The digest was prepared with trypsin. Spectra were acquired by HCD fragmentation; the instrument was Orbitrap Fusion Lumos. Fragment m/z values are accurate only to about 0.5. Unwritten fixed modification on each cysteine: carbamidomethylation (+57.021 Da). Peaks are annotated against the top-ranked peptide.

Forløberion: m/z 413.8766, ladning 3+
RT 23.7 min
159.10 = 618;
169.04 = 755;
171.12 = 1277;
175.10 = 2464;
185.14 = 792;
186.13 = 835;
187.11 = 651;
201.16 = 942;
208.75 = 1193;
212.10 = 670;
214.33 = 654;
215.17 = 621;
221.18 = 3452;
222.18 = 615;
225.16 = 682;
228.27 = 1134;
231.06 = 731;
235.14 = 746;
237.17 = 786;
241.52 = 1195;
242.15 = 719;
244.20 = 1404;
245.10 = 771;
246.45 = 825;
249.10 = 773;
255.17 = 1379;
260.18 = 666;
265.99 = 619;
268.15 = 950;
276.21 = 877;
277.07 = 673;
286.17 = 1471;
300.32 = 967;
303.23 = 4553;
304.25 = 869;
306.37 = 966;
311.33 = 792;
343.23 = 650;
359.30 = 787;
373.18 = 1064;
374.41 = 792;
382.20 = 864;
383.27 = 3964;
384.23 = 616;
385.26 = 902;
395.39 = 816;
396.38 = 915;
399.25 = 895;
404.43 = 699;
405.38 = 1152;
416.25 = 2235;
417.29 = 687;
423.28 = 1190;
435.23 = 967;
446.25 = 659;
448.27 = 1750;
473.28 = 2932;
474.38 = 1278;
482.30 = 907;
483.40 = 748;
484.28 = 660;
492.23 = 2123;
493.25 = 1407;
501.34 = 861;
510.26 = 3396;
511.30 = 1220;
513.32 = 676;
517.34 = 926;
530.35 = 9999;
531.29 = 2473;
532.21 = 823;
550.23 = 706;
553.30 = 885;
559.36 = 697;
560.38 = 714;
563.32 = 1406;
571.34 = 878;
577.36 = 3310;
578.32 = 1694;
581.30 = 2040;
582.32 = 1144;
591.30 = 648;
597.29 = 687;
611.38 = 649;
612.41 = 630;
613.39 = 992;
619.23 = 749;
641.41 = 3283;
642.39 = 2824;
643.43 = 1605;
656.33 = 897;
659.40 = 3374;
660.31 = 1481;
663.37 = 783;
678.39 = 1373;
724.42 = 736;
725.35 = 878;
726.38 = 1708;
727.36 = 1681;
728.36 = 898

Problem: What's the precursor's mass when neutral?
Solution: 1238.608 Da, where the mass equals 3 times (m/z − 1.00728).

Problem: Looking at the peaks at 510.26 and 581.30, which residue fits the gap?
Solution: The spacing comes out at 71.04. That corresponds to alanine (A), residue mass 71.04.

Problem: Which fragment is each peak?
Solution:
y1	175.10
y2	303.23
y3	416.25
y4	473.28
y5	530.35
y6	659.40
b2	276.21
b3	423.28
b4	510.26
b5	581.30
y2-NH3	286.17
y3-NH3	399.25
b4-H2O	492.23
b5-H2O	563.32
y3 13C	417.29
y4 13C	474.38
b4 13C	511.30
y5 13C	531.29
y6 13C	660.31

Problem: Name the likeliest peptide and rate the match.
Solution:
* KFM[Oxidation]SAEGGLQR (prob. 99%)